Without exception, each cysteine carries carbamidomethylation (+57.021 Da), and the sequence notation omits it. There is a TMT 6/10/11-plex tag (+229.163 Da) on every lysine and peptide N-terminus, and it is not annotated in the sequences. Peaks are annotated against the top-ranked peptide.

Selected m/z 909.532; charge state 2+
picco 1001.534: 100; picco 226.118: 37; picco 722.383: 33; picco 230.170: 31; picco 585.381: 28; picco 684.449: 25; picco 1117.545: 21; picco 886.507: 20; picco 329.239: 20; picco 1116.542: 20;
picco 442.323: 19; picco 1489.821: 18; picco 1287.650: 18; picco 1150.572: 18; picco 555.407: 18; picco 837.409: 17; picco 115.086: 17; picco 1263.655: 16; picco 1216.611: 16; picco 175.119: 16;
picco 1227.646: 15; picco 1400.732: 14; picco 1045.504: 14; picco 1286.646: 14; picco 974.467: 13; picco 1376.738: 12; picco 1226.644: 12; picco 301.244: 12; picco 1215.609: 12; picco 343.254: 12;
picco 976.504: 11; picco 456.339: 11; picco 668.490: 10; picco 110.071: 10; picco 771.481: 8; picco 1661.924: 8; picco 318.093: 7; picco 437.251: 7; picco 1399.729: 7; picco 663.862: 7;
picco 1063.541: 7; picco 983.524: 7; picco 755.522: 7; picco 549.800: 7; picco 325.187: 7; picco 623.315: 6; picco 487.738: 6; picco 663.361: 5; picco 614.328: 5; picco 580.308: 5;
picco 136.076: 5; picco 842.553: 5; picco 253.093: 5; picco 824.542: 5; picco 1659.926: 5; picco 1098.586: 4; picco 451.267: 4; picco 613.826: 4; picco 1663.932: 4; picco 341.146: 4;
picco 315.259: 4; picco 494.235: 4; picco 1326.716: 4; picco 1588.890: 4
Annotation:
175.12 → y1 +R
451.27 → y3 +LY
580.31 → y4 +E
976.50 → y8
1063.54 → y9 +S
1150.57 → y10 +S
1263.66 → y11 +L
1376.74 → y12 +L
1489.82 → y13 +L
329.24 → b1 +V
442.32 → b2 +L
555.41 → b3 +L
668.49 → b4 +L
755.52 → b5 +S
842.55 → b6 +S
824.54 → b6-18
301.24 → a1
136.08 → imm. Y
230.17 → whole tag
Sequence: VLLLSSPGLEELYR, very high
Calculated monoisotopic mass: 1817.0501 Da
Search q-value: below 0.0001
Protein: DBC1/CARP1 catalytically inactive NUDIX hydrolase domain-containing protein (CCAR2, A0ABI8A8M2)
Organism: Felis catus
Likely interfering peptide: LLEVSDDPQVLAVAAHDVGEYVR, charge 3, m/z 908.82; its peaks: y3 437.25, b2 456.34, b3 585.38, y5 623.32, b4 684.45, y6 722.38, b5 771.48, y7 837.41, b6 886.51, y8 974.47, b7 1001.53, y9 1045.50, b8 1098.59, y10 1116.54, y11 1215.61, b9 1226.64, y12 1286.65, y13 1399.73

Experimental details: Organism of origin: Felis catus. Digestion of the proteins employed trypsin. The experiment used Orbitrap Fusion Lumos as its mass spectrometer.